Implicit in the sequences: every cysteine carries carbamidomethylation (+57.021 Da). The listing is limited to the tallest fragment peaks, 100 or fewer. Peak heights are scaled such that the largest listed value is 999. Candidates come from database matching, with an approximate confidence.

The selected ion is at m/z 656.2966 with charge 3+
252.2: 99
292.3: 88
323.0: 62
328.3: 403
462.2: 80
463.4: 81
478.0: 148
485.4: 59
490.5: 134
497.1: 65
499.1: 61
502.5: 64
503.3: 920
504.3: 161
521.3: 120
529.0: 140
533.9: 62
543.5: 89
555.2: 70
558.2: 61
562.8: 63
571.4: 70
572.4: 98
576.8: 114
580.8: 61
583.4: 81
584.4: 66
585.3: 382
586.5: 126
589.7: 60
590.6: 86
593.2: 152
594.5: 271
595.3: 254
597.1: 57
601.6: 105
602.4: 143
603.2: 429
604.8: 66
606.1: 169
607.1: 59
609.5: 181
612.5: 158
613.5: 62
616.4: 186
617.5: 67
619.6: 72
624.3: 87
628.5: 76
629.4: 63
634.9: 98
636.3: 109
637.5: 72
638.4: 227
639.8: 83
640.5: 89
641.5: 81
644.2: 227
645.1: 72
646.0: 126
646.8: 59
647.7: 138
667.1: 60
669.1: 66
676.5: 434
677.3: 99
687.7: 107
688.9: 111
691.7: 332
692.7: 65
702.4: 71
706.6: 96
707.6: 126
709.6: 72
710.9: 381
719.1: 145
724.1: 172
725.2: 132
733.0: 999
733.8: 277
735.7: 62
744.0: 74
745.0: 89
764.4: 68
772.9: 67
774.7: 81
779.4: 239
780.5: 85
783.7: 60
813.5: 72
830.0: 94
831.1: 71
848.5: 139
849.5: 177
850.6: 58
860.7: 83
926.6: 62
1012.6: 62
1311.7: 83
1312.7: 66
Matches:
#1 THNPEEADFFYIPGSSR | 90%
Modifications: none | Formula: C88H123N23O29 | Calculated mass: 1965.8857 Da | Precursor mass error: -9.0 ppm | Intensity explained: 25% | Backbone bonds with an ion: 3 of 16 | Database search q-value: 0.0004 | From protein: EGF-like domain-containing protein (CHLRE_02g116600v5, A0A2K3E3C0) | Location: 181-197 | Taxon: Chlamydomonas reinhardtii | Residues whose order the peaks leave open: T1-F9, F10-Y11, P13-R17
Peak labels: 733.0 b12++, 503.3 y5, 676.5 b11++, 779.4 y7 or b7, 616.4 y6, 724.1 b12-H2O++, 504.3 y5 13C, 521.3 b9++, 252.2 y5++, 617.5 y6 13C, 926.6 y8

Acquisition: In terms of species, the sample is from Chlamydomonas reinhardtii. Sample conditions: run type: fraction series; strain: UTEX 2337 (cell wall-less); material: whole cells; extract: nuclear extract (CelLytic PN kit); method: size exclusion fractionation (BioSep-SEC-s4000), Orbitrap Fusion; fraction: 34. Protease: trypsin. MS2 resolution: low (0.5 m/z tolerance).